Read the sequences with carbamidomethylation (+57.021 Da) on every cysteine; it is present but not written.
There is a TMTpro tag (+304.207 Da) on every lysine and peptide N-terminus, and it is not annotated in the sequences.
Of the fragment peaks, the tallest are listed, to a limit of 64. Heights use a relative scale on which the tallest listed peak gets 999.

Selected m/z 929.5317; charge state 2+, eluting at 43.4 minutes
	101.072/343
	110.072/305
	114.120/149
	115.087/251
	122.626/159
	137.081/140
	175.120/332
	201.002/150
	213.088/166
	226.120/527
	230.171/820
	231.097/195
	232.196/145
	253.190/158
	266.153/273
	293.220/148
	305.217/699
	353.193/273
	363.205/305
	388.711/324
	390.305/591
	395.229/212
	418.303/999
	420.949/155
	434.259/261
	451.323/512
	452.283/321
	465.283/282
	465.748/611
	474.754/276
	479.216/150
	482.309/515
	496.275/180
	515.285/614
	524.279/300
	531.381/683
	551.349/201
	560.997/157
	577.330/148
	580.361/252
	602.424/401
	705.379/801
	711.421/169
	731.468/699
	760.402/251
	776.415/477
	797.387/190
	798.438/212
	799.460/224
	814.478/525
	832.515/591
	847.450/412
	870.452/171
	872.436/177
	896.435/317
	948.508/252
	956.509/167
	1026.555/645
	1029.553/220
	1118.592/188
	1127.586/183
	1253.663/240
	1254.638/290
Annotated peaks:
451.323,y1
580.361,y2
814.478,y4
1026.555,y6
1127.586,y7
418.303,b1
531.381,b2
602.424,b3
731.468,b4
832.515,b5
390.305,a1
305.217,whole tag
Rank 1: ILAETPDSFEK
Posterior probability: 0.99
Other candidates: n/a
Modified residues: only the fixed ones | Formula: C72[13C]14H138N14[15N]4O26 | Calculated monoisotopic mass: 1857.0381 Da | Protein's organism: Mus musculus | Neutral mass: 1857.049 Da | Stretches of unproven order: P6-D7, S8-F9

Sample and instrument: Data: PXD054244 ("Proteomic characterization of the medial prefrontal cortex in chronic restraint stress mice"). The sample analysed here came from Mus musculus. Experimental condition: material: medial prefrontal cortex. The proteins had been digested by trypsin. Acquisition was done on Orbitrap Fusion Lumos.